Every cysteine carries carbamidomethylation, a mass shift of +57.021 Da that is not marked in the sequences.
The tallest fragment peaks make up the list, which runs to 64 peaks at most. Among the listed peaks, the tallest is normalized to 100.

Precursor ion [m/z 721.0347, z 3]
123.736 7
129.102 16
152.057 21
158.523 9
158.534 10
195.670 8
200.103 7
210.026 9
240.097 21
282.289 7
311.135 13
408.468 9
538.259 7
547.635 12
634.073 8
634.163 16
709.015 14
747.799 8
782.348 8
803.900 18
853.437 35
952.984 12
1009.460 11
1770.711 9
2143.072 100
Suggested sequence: QQAQVEQVLKTEEEQFAR - 60%
Ion assignments:
- 240.097: b2-NH3
- 311.135: b3-NH3
- 538.259: b5-NH3
- 803.900: y13^2
- 853.437: y14^2
- 952.984: y16^2
- 1009.460: y8

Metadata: Organism: Escherichia coli. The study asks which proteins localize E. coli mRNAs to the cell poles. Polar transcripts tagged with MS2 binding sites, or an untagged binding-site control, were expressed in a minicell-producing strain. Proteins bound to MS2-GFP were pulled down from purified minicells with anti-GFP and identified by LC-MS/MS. Sample conditions: strain: chi1488 (minicell-producing); material: minicells (cell poles); extract: anti-GFP pull-down of MS2-GFP-bound RNA, on-bead tryptic digest. The enzyme used for digestion was trypsin. Measurements were performed with Q Exactive Plus as the instrument. The software merged each recognised isotope cluster into one peak at charge 1.